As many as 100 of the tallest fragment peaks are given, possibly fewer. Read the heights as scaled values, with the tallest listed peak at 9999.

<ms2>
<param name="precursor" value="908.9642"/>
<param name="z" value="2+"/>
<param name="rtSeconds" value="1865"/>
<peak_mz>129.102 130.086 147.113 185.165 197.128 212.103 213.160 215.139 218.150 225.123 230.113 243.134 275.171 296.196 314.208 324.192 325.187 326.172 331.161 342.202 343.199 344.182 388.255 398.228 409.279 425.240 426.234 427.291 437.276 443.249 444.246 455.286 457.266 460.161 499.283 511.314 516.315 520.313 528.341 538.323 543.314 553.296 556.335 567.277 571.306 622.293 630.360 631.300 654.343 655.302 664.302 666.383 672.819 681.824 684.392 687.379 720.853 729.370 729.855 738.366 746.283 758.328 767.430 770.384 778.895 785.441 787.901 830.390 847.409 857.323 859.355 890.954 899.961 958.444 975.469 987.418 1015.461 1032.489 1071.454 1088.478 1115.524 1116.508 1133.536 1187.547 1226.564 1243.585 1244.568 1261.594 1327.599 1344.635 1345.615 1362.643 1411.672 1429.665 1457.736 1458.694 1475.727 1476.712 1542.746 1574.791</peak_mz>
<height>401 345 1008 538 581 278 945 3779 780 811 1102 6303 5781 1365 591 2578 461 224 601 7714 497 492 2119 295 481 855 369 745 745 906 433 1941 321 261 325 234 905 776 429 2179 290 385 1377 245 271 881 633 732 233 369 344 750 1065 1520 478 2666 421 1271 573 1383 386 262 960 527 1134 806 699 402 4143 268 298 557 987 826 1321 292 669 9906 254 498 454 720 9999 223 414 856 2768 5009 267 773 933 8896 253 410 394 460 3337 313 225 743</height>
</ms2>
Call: EIVLTQTGQC[Carbamidomethyl]GNQIGAK [very strong, 99%]
Modified residues: carbamidomethylation on C10
Formula: C75H129N23O27S
Calculated monoisotopic mass: 1815.9149 Da
Error: -0.6 ppm
Explained intensity: 88%
Measured neutral mass: 1815.914 Da
Residues the ladder does not order: E1-I2
Assignments:
y1-H2O: 129.102
y1-NH3: 130.086
y1: 147.113
int(IV-CO): 185.165
int(TQ-H2O): 212.103
int(IV): 213.160
a2: 215.139
y2: 218.150
b2-H2O: 225.123
int(TQ): 230.113
b2: 243.134
y3: 275.171
a3: 314.208
b3-H2O: 324.192
int(LTQ-H2O): 325.187
int(TQT): 331.161
b3: 342.202
int(LTQ): 343.199
y4: 388.255
a4: 427.291
b4-H2O: 437.276
int(LTQT): 444.246
b4: 455.286
int(QC[Carbamidomethyl]GN): 460.161
y5-NH3: 499.283
y5: 516.315
a5: 528.341
b5-H2O: 538.323
b5: 556.335
y11 2+: 567.277
y12-H2O 2+: 622.293
y6: 630.360
y12 2+: 631.300
b6-H2O: 666.383
y13-H2O 2+: 672.819
y13 2+: 681.824
b6: 684.392
y7: 687.379
y14-NH3 2+: 729.855
y14 2+: 738.366
b7-H2O: 767.430
y15-H2O 2+: 778.895
b7: 785.441
y15 2+: 787.901
y8: 847.409
precursor-H2O 2+: 899.961
y9-NH3: 958.444
y9: 975.469
y10-NH3: 1015.461
y10: 1032.489
y11-H2O: 1115.524
y11-NH3: 1116.508
y11: 1133.536
y12-H2O: 1243.585
y12-NH3: 1244.568
y12: 1261.594
y13-H2O: 1344.635
y13-NH3: 1345.615
y13: 1362.643
b13-H2O: 1411.672
b13: 1429.665
y14-NH3: 1458.694
y14: 1475.727
b14: 1542.746
y15: 1574.791

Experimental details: Conditions of this sample: run type: standard. Peptides were fragmented with HCD. Sample: chemically synthesised peptides.